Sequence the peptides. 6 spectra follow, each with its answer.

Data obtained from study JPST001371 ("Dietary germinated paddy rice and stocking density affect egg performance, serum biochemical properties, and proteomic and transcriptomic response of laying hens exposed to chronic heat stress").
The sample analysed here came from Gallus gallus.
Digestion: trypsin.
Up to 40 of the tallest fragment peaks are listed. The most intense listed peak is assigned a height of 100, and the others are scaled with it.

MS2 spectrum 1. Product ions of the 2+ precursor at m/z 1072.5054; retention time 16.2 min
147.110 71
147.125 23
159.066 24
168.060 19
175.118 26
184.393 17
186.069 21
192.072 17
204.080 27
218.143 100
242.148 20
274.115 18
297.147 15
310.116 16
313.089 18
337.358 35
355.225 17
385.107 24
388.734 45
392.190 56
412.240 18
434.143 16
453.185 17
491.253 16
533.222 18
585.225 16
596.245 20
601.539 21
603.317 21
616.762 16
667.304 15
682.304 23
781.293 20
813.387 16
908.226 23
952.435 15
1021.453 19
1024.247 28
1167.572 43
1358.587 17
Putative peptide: LQLNNLRAEDTATYYC(cam)AK
Estimated probability: 90%
Order taken from the database: L1-Q2, N4-D10, T11-C16
Peak identities:
* 147.11 = y1
* 218.14 = y2
* 242.15 = b2
* 355.23 = b3
* 1167.57 = b10

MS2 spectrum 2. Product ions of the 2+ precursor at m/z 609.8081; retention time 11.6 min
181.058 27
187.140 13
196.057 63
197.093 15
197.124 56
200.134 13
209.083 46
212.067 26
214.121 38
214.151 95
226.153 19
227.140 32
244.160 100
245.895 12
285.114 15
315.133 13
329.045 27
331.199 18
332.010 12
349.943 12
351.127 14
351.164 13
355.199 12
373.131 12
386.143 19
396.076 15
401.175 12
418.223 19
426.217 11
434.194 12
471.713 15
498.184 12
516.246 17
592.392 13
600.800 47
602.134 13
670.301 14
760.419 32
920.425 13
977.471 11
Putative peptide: QLGC(cam)GTALSSPK
Estimated probability: 99%
Order taken from the database: Q1-L2, G5-L8, P11-K12
Peak identities:
* 244.16 = y2
* 331.20 = y3
* 418.22 = y4
* 760.42 = y8
* 920.43 = y9
* 977.47 = y10
* 226.15 = y2-H2O
* 227.14 = y2-NH3
* 670.30 = b7-H2O
* 214.15 = a2
* 600.80 = precursor-H2O^2

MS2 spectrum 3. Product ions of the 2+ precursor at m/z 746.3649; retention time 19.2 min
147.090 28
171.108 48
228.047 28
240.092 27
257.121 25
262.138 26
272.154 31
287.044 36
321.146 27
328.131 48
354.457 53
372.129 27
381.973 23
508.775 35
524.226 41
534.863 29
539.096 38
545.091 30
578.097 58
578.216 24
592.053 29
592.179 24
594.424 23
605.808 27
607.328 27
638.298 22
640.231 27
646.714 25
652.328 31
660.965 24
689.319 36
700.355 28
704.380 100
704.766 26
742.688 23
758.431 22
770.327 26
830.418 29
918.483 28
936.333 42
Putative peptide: QQMGTELPAFLEK
Estimated probability: 90%
Order taken from the database: M3-L7, A9-K13
Peak identities:
* 607.33 = y5
* 704.38 = y6
* 257.12 = b2
* 240.09 = b2-NH3
* 770.33 = b7-H2O

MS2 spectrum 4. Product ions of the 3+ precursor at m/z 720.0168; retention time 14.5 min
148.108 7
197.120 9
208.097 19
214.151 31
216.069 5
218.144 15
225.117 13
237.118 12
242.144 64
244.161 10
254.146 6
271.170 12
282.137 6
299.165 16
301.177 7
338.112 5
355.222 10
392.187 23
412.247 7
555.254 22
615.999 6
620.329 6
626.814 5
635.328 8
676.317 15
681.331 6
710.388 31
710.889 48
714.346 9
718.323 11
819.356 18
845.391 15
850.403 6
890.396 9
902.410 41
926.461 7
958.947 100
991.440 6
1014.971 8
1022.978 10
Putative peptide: LQLNNLRAEDTGTYYC(cam)AR
Estimated probability: 90%
Order taken from the database: N5-D10, G12-R18
Peak identities:
* 890.40 = y7
* 991.44 = y8
* 845.39 = y14^2
* 902.41 = y15^2
* 958.95 = y16^2
* 1022.98 = y17^2
* 242.14 = b2
* 355.22 = b3
* 225.12 = b2-NH3
* 214.15 = a2
* 714.35 = precursor-NH3^3

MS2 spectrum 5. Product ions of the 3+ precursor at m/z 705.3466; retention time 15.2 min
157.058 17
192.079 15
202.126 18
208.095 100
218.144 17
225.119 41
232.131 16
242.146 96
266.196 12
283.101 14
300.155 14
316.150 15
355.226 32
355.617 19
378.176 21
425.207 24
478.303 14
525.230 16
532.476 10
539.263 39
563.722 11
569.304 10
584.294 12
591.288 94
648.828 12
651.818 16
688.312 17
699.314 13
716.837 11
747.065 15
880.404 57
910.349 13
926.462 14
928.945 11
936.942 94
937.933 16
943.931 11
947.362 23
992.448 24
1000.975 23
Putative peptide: LQLNNLRAEDTGTYFC(cam)AK
Estimated probability: 90%
Source protein: Ig-like domain-containing protein (A0A8V0XL71); Order taken from the database: N4-D10, T11-T13, A17-K18
Peak identities:
* 218.14 = y2
* 378.18 = y3
* 525.23 = y4
* 688.31 = y5
* 880.40 = y15^2
* 936.94 = y16^2
* 1000.98 = y17^2
* 242.15 = b2
* 355.23 = b3
* 584.29 = b10^2
* 992.45 = y17-NH3^2
* 225.12 = b2-NH3
* 699.31 = precursor-H2O^3

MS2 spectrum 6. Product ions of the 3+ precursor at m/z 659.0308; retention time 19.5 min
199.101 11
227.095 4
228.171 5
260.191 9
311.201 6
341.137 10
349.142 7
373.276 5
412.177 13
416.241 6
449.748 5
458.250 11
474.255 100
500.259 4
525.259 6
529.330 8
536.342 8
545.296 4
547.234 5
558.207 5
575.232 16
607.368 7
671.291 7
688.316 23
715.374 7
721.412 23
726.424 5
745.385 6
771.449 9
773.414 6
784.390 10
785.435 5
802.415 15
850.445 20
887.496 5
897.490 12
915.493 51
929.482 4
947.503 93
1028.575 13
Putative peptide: LSSKLEISGLPENAYLLK
Estimated probability: 99%
Source protein: Vitellogenin-2 (VTG2, P02845); Order taken from the database: L1-K4, E6-I7, S8-G9, L17-K18
Peak identities:
* 260.19 = y2
* 373.28 = y3
* 536.34 = y4
* 607.37 = y5
* 721.41 = y6
* 850.45 = y7
* 947.50 = y8
* 474.26 = y8^2
* 416.24 = b4
* 529.33 = b5
* 771.45 = b7
* 915.49 = b9
* 458.25 = b9^2
* 1028.58 = b10
* 929.48 = y8-H2O
* 715.37 = y13-NH3^2
* 897.49 = b9-H2O
* 449.75 = b9-NH3^2
* 887.50 = a9
* 199.10 = int PE-CO
* 227.10 = int PE
* 341.14 = int PEN
* 349.14 = int NAY
* 412.18 = int PENA
* 575.23 = int PENAY
* 688.32 = int PENAYL